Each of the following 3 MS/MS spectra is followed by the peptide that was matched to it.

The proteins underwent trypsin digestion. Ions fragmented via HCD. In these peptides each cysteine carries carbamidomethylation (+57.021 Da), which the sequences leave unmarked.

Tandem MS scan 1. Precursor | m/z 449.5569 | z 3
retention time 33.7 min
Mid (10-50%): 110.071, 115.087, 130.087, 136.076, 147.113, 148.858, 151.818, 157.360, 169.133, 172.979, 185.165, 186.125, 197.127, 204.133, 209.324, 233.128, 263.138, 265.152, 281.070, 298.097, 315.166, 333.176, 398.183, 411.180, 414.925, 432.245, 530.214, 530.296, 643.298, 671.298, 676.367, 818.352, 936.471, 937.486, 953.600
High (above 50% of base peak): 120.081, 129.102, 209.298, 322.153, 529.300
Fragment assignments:
* 147.113 = y1 +K
* 204.133 = y2 +G
* 333.176 = y3 +E
* 432.245 = y4 +V
* 529.300 = y5 +P
* 265.152 = y5^2
* 676.367 = y6 +F
* 936.471 = y8 +PY
* 411.180 = b3 +LCH
* 671.298 = b5 +PY
* 818.352 = b6 +F
* 129.102 = y1-H2O
* 130.087 = y1-NH3
* 186.125 = y2-H2O
* 315.166 = y3-H2O
* 643.298 = a5
* 169.133 = internal PV-CO
* 197.127 = internal PV
* 298.097 = internal CH
* 398.183 = internal HPY
* 110.071 = immonium H
* 120.081 = immonium F
* 136.076 = immonium Y
Best hit: LCHPYFPVEGK (prob. 99%)
Formula: C63H91N15O16S
Bonds covered: 7 of 10
Order not fixed by the main ion series: L1-H3, P4-Y5

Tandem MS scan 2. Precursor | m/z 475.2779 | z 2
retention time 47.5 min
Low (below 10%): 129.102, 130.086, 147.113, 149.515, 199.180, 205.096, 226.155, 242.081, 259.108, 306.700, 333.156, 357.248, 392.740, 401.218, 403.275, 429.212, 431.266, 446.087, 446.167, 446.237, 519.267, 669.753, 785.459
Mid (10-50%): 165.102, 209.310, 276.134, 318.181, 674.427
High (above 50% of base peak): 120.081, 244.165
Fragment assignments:
* 147.113 = y1 +K
* 244.165 = y2 +P
* 357.248 = y3 +I
* 674.427 = y6 +GFL
* 276.134 = b2 +FQ
* 333.156 = b3 +G
* 129.102 = y1-H2O
* 130.086 = y1-NH3
* 226.155 = y2-H2O
* 785.459 = y7-NH3
* 259.108 = b2-NH3
* 205.096 = internal GF
* 318.181 = internal GFL
* 431.266 = internal GFLI
* 446.237 = internal QGFL
* 120.081 = immonium F
Best hit: FQGFLIPK (prob. 98%)
Formula: C48H72N10O10
Bonds covered: 5 of 7
Order not fixed by the main ion series: F1-Q2, F4-L5

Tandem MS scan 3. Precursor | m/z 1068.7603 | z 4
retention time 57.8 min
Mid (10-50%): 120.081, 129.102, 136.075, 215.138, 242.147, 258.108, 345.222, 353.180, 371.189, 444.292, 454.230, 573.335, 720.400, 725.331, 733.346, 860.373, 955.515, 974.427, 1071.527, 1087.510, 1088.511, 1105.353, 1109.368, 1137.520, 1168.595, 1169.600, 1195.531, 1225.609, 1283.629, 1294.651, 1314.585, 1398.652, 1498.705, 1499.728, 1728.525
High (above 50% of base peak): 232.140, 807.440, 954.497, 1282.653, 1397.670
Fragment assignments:
* 232.140 = y2 +GR
* 345.222 = y3 +I
* 444.292 = y4 +V
* 573.335 = y5 +E
* 720.400 = y6 +F
* 807.440 = y7 +S
* 954.497 = y8 +F
* 1168.595 = y10 +VD
* 1225.609 = y11 +G
* 1282.653 = y12 +G
* 1397.670 = y13 +D
* 1498.705 = y14 +T
* 1283.629 = y23^2
* 371.189 = b4
* 860.373 = b8
* 974.427 = b9 +N
* 1314.585 = b12 +PQD
* 1087.510 = b19^2
* 353.180 = b4-H2O
* 454.230 = b5-H2O
* 215.138 = a2
* 242.147 = internal IQ
* 258.108 = internal QE
* 733.346 = internal PQDYTK
* 120.081 = immonium F
* 136.075 = immonium Y
* 1169.600 = y10 iso1
Best hit: ELGATDCINPQDYTKPIQEVLQEMTDGGVDFSFEVIGR (prob. 90%)
Formula: C185H287N47O65S2
Bonds covered: 18 of 37
Order not fixed by the main ion series: E1-A4, T5-I8, P10-D12, Y13-K15, P16-E19, V20-M24, V29-D30, G37-R38